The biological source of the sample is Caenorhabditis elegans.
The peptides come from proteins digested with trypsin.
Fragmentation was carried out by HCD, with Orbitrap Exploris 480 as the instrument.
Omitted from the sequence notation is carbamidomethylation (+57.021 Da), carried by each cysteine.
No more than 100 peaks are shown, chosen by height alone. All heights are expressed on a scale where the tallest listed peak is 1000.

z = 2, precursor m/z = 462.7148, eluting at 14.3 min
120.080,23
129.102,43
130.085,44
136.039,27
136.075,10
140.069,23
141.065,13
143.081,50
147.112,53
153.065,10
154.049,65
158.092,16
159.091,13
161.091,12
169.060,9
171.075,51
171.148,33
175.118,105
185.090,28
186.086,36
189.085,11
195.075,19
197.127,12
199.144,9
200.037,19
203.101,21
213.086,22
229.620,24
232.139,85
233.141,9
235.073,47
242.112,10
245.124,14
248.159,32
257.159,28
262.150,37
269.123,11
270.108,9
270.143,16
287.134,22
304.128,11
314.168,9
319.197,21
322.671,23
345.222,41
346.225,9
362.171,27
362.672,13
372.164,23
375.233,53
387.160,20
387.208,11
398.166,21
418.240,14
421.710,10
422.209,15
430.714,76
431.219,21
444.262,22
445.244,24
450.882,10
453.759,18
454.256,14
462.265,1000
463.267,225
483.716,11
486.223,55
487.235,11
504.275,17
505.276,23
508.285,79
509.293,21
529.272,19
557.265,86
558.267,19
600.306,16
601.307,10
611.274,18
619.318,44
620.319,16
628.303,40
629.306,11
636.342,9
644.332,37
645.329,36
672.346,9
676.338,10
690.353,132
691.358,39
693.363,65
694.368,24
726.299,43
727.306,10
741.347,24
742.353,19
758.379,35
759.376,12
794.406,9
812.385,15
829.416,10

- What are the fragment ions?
  129.102: y1-H2O; 130.085: y1-NH3; 147.112: y1; 159.091: immonium W; 171.075: b2-CH4SO; 235.073: b2; 242.112: b3-CH4SO; 248.159: y2; 319.197: y3; 430.714: precursor-CH4SO 2+; 431.219: precursor-CH4SO 2+ isotope; 505.276: y4; 619.318: y5; 620.319: y5 isotope; 672.346: y6-H2O; 690.353: y6; 691.358: y6 isotope

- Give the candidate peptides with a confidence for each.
  1. SM[+15.9949]ANWATK [confident]

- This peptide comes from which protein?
  Importin N-terminal domain-containing protein (imb-1, Q9BIB8), residues 872 to 879.

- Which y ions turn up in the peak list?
  y1, y2, y3, y4, y5 and y6.

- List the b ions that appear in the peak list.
  b2.

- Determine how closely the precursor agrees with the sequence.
  The deviation from the calculated m/z of 462.7158 is -2.2 ppm.